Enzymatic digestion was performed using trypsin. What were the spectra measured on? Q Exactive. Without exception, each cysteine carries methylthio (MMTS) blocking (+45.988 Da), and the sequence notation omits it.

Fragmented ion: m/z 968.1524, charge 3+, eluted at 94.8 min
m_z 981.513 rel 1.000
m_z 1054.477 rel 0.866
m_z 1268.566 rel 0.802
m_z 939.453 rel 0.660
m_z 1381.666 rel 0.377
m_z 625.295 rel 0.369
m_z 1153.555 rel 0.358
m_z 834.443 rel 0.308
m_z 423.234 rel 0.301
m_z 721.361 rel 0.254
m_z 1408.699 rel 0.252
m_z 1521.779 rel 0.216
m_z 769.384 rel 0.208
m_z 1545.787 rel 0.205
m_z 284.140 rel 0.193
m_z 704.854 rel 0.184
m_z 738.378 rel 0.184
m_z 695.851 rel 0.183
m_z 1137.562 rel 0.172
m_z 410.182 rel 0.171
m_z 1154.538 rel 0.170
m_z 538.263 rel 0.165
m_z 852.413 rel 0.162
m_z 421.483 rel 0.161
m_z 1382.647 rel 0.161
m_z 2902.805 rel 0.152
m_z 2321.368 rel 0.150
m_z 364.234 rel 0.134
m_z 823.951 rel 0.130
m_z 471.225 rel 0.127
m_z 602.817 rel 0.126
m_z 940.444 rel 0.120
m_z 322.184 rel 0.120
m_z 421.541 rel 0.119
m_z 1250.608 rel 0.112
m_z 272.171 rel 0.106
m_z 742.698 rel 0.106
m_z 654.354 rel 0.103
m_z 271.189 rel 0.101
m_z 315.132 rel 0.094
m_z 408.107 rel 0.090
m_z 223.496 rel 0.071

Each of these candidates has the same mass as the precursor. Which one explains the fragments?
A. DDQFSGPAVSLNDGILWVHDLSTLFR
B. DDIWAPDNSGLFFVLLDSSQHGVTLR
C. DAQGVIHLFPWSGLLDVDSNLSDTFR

DAQGVIHLFPWSGLLDVDSNLSDTFR, listed as C. Ion types: b and y; matched: 1 for A, 0 for B and 19 for C.

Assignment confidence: very high
Fragment ions: internal-PW (284.140) | b3 (315.132) | y2 (322.184) | internal-IHL (364.234) | y3 (423.234) | b5 (471.225) | y4 (538.263) | y5 (625.295) | b13-H2O(2+) (695.851) | b13(2+) (704.854) | b7 (721.361) | y6 (738.378) | b8 (834.443) | y7 (852.413) | y8 (939.453) | b9 (981.513) | y9 (1054.477) | y10 (1153.555) | y11 (1268.566) | y12 (1381.666) | b13 (1408.699) | b14 (1521.779)